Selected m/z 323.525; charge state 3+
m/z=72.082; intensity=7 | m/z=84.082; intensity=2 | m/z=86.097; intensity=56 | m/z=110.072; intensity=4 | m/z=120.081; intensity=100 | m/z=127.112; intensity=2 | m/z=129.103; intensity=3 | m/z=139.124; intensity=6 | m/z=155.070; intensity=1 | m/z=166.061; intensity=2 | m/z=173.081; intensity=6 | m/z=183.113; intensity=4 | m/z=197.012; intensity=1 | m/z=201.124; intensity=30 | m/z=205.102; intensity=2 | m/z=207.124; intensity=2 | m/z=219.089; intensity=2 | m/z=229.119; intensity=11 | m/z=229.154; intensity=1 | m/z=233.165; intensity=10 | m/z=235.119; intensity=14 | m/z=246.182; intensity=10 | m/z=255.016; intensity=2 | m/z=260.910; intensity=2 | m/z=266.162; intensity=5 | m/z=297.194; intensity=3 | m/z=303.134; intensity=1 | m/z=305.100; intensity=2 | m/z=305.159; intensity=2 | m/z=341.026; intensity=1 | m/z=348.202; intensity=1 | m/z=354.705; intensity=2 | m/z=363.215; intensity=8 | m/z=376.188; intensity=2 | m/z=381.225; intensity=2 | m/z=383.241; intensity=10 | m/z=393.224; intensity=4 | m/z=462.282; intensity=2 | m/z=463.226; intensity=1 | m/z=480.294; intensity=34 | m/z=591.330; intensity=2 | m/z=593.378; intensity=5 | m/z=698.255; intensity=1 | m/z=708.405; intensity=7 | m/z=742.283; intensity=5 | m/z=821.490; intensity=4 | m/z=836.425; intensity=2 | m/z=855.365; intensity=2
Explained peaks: y2 +KV (246.182), y3 +H (383.241), y4 +P (480.294), y5 +L (593.378), y5++ (297.194), y6 +D (708.405), y6++ (354.705), y7 +L (821.490), b3 +FLD (376.188), y2-NH3 (229.154), y4-H2O (462.282), a2 (233.165), int. LD-CO (201.124), int. PH-CO (207.124), int. LD (229.119), int. PH (235.119), int. HK (266.162), int. LPH (348.202), int. PHK (363.215), Imm-V (72.082), Imm-K-NH3 (84.082), Imm-L/I (86.097), Imm-H (110.072), Imm-F (120.081)
Sequence: FLDLPHKV
Probability: 0.99
Competing matches: n/a
PTMs: none
Formula: C47H73N11O11
Monoisotopic mass: 967.5491 Da
Explained intensity: 85%
Bonds covered: 6 of 7
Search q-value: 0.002
Protein: Formin-1 (FMN1, Q68DA7)
Organism: Homo sapiens
Precursor neutral mass: 967.553 Da
Order not shown by the fragments: K7-V8

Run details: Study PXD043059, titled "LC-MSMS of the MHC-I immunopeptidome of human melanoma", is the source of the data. Sample: Homo sapiens. Conditions of this sample: extract: MHC class I immunoprecipitated peptides. Prep note: protease digestion skipped. Measurements were performed with orbitrap as the instrument.